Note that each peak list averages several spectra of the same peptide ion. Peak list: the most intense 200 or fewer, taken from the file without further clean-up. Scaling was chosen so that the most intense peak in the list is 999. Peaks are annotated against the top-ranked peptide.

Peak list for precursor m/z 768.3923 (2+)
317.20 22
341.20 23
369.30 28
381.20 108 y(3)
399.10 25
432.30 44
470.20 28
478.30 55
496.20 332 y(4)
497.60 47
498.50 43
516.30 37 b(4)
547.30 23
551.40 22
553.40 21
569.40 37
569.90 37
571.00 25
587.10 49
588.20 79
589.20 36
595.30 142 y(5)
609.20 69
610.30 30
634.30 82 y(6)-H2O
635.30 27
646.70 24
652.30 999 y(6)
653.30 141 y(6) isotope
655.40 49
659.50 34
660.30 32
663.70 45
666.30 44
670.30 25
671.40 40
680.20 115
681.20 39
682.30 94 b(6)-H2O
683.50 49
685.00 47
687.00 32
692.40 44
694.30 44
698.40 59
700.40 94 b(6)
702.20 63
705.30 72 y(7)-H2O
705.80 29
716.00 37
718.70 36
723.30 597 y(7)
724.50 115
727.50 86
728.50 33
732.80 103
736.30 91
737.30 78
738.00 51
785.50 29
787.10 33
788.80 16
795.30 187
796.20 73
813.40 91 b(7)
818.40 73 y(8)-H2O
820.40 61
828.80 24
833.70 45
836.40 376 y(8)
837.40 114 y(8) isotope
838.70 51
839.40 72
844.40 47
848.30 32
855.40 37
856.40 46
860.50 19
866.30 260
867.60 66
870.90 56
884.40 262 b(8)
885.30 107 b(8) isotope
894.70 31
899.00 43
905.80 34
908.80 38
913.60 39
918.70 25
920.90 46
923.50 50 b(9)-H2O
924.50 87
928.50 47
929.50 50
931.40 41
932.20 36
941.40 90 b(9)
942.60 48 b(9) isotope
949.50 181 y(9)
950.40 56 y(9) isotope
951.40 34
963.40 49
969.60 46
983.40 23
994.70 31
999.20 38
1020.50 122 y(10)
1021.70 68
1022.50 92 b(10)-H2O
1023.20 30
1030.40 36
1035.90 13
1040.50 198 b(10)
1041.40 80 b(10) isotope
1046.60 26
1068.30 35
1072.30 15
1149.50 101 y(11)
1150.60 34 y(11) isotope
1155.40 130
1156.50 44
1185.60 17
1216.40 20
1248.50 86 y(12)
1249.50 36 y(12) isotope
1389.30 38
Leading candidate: WTVEALLAGVDSM(ox)K (0.99)
Modified residues: oxidation on M13 | Chemical formula: C68H110N16O22S | Source protein: Eukaryotic translation initiation factor 3 subunit D (moe1, O94236) | Species: Schizosaccharomyces pombe | Order taken from the database: W1-T2, S12-K14

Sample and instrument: organism=Schizosaccharomyces pombe. The fragmentation method was CID. Fragments were measured at unit resolution, so match them within 0.5 m/z.